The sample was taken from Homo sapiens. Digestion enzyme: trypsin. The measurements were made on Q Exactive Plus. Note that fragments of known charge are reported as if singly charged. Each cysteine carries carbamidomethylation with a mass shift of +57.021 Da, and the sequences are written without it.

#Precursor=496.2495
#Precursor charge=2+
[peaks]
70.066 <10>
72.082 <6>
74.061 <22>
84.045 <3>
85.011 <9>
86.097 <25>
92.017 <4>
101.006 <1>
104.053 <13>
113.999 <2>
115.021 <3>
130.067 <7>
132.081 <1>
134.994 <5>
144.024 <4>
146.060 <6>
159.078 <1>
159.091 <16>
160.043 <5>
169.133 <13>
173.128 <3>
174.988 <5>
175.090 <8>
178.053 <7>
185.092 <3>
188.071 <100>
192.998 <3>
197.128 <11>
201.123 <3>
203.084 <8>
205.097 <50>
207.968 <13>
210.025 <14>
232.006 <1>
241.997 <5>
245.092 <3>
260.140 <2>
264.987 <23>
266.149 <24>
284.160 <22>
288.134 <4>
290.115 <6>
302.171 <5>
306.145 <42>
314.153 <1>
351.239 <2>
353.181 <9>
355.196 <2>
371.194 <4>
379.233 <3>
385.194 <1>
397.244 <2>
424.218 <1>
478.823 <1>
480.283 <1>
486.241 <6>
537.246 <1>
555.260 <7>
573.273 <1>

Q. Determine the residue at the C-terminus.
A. Tryptophan, symbol W.

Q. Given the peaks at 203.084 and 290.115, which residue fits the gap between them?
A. Between the peaks lies a gap of 87.031, matching serine (S), for which the residue mass is 87.032.

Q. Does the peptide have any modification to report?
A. Modifications to report: none.

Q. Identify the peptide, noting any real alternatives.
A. MASPVSITW
Probability correct: 99%
Not ruled out: none

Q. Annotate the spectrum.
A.
| m/z | ion |
|---|---|
| 70.066 | immonium P |
| 72.082 | immonium V |
| 74.061 | immonium T |
| 86.097 | immonium L/I |
| 104.053 | immonium M |
| 159.091 | immonium W |
| 175.090 | a2 |
| 203.084 | b2 |
| 205.097 | y1 |
| 266.149 | SPV-H2O internal |
| 284.160 | SPV internal |
| 288.134 | y2-H2O |
| 290.115 | b3 |
| 302.171 | SIT internal |
| 306.145 | y2 |
| 355.196 | ASPV internal |
| 371.194 | SPVS internal |
| 397.244 | PVSI internal |
| 486.241 | b5 |
| 555.260 | b6-H2O |
| 573.273 | b6 |

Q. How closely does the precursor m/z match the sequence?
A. The theoretical value, m/z 496.2495, yields a relative error of 0.0 ppm.